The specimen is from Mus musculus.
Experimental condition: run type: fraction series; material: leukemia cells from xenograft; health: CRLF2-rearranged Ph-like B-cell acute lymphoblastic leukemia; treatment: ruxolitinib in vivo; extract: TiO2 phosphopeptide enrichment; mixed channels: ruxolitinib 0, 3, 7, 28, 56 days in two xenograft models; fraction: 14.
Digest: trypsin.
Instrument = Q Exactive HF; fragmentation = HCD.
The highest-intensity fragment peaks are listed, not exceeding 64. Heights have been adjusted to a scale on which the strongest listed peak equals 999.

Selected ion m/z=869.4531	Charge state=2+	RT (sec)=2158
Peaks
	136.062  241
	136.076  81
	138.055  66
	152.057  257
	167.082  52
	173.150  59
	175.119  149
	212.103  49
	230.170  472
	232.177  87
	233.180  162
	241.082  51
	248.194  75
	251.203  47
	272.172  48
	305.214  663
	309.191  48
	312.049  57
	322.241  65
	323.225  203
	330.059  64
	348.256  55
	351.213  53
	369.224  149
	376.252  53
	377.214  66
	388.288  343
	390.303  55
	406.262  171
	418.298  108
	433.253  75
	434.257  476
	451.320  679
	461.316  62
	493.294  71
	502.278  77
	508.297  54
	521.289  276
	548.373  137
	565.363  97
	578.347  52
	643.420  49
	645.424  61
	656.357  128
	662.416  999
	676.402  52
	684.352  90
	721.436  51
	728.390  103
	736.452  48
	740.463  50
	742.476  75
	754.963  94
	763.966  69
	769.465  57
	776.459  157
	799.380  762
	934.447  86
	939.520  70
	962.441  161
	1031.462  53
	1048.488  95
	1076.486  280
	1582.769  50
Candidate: (+304.21)-ESYDYNPNK(+304.21) (confident)
PTMs: a TMTpro tag on the N-terminus and a TMTpro tag on K9 | Chemical formula: C65[13C]14H118N14[15N]4O25 | Precursor mass error: +2.9 ppm | Share of listed intensity explained: 55% | Bonds covered: 8 of 8 | Source protein: Polycomb protein EED (Eed, Q921E6) | Position in protein: 276-284 | Precursor neutral mass: 1736.892 Da | Residues the ladder does not order: none
Fragment matches:
451.320: y1 +K(+304.21)
565.363: y2 +N
662.416: y3 +P
776.459: y4 +N
939.520: y5 +Y
434.257: b1 +(+304.21)-E
521.289: b2 +S
684.352: b3 +Y
799.380: b4 +D
962.441: b5 +Y
1076.486: b6 +N
406.262: a1
493.294: a2
656.357: a3
934.447: a5
1048.488: a6
212.103: int. NP
136.076: immonium Y
305.214: whole tag